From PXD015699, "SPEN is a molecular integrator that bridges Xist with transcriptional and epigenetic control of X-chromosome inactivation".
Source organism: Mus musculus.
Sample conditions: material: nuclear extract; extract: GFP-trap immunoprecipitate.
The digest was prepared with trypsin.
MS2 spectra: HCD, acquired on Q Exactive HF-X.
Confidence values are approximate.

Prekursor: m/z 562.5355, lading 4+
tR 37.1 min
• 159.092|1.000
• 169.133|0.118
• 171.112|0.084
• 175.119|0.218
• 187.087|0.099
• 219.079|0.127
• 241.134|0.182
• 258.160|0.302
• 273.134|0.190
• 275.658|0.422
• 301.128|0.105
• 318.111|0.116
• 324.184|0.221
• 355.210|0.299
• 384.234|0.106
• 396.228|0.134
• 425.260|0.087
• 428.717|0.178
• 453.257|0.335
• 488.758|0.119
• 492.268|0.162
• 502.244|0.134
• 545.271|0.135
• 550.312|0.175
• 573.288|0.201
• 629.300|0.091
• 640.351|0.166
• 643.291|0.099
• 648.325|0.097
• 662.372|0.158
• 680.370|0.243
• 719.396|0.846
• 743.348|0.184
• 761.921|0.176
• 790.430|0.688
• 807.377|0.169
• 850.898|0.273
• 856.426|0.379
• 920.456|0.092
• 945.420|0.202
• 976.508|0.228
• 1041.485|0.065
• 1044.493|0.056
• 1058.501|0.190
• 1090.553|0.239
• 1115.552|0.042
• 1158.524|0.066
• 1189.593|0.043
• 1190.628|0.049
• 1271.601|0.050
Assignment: LNRQQTDMAVNWAGGLHHAK - 99%
PTMs: none
Molecular formula: C96H151N33O28S
Calculated monoisotopic mass: 2246.1127 Da
Intensity explained: 52%
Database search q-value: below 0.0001
Protein's organism: Mus musculus
Neutral mass: 2246.113 Da
What each peak is:
• 159.092|1.000 immonium W
• 169.133|0.118 ?
• 171.112|0.084 int AV
• 175.119|0.218 ?
• 187.087|0.099 ?
• 219.079|0.127 ?
• 241.134|0.182 ?
• 258.160|0.302 ?
• 273.134|0.190 int NW-CO
• 275.658|0.422 ?
• 301.128|0.105 int NW
• 318.111|0.116 int DMA
• 324.184|0.221 ?
• 355.210|0.299 y(3)
• 384.234|0.106 b(3)
• 396.228|0.134 ?
• 425.260|0.087 ?
• 428.717|0.178 b(7)++
• 453.257|0.335 ?
• 488.758|0.119 y(9)++
• 492.268|0.162 y(4)
• 502.244|0.134 ?
• 545.271|0.135 ?
• 550.312|0.175 ?
• 573.288|0.201 ?
• 629.300|0.091 ?
• 640.351|0.166 b(5)
• 643.291|0.099 ?
• 648.325|0.097 ?
• 662.372|0.158 y(6)
• 680.370|0.243 ?
• 719.396|0.846 y(7)
• 743.348|0.184 ?
• 761.921|0.176 ?
• 790.430|0.688 y(8)
• 807.377|0.169 ?
• 850.898|0.273 ?
• 856.426|0.379 b(7)
• 920.456|0.092 ?
• 945.420|0.202 ?
• 976.508|0.228 y(9)
• 1041.485|0.065 b(9)-NH3
• 1044.493|0.056 ?
• 1058.501|0.190 b(9)
• 1090.553|0.239 y(10)
• 1115.552|0.042 ?
• 1158.524|0.066 ?
• 1189.593|0.043 ?
• 1190.628|0.049 ?
• 1271.601|0.050 ?